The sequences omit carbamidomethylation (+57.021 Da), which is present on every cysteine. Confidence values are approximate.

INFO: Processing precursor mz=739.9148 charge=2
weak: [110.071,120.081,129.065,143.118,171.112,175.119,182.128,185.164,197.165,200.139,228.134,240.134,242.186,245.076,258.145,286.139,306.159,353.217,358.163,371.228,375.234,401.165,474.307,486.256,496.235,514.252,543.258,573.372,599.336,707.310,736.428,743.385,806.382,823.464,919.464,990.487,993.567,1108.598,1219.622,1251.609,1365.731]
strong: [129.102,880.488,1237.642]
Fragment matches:
175.119 y1
375.234 y3
474.307 y4
573.372 y5
736.428 y6
823.464 y7
880.488 y8
993.567 y9
1108.598 y10
1237.642 y11
1365.731 y12
242.186 b2
371.228 b3
486.256 b4
599.336 b5
743.385 b7
1219.622 y11-18
353.217 b3-18
143.118 internal IG-28
171.112 internal IG
240.134 internal KE-18
245.076 internal ED
258.145 internal KE
286.139 internal DIG
358.163 internal EDI
Leading candidate: LKEDIGSYVVSIR
Confidence in the match: almost certain, 99%
PTMs: none
Chemical formula: C66H111N17O21
Intensity explained: 65%
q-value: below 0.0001
Protein: Putative phosphoesterase, DHHA1 (NVIE_010490, A0A060HIY7)
Protein positions: 334-346
Species: Nitrososphaera viennensis
Neutral mass: 1477.815 Da

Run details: Sample: Nitrososphaera viennensis EN76. Sample conditions: strain: EN76; material: cells; treatment: copper limitation (TETA chelator); time: 13 days; extract: TRIzol protein extract. Cleaved with trypsin. Spectra were acquired on Q Exactive Plus. These are deconvoluted peaks, so an ion of higher charge, the precursor included, can appear at its 1+ m/z.